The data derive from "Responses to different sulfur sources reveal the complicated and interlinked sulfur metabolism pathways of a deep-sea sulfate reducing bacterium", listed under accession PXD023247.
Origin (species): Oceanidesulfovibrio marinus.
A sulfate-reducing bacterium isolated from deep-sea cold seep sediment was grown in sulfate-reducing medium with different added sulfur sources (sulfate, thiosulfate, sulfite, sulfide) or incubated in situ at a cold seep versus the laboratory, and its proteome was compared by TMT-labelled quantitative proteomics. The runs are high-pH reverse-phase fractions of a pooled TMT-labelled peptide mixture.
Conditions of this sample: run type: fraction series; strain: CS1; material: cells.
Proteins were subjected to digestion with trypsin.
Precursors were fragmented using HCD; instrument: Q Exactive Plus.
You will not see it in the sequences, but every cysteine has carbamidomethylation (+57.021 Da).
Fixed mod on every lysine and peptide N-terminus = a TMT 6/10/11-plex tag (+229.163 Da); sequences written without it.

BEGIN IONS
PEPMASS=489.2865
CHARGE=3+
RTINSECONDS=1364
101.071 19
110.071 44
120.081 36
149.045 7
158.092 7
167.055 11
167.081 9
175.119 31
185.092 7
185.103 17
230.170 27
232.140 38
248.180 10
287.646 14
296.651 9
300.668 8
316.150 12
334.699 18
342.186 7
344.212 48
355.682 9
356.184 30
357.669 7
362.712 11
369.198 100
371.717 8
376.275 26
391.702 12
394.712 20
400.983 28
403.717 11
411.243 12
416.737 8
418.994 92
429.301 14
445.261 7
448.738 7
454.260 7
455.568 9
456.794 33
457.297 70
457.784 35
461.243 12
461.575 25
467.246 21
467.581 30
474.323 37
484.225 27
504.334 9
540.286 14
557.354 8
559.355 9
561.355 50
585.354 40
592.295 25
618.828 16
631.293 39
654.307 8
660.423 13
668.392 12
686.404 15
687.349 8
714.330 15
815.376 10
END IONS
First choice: GGTM[Oxidation]ITVGQK - fairly high
Modified residues: oxidation on M4; Chemical formula: C57[13C]8H114N14[15N]2O19S; Calculated mass: 1464.8376 Da; Precursor error: +0.1 ppm; Matched intensity: 16%; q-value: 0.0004; Organism: Oceanidesulfovibrio marinus; Neutral mass: 1464.838 Da; Order not shown by the fragments: G1-G2, I5-T6
Interpreted peaks: 101.071: imm. Q | 230.170: cleaved tag | 344.212: b_2 | 376.275: y_1 | 445.261: b_3 | 504.334: y_2 | 561.355: y_3 | 592.295: b_4 | 660.423: y_4
Another precursor seems to contribute: NLQTM[Oxidation]FDHGR, charge 3, m/z 488.58; its peaks: 175.119: y_1 | 232.140: y_2 | 369.198: y_3 | 457.297: b_2 | 484.225: y_4 | 585.354: b_3 | 631.293: y_5 | 686.404: b_4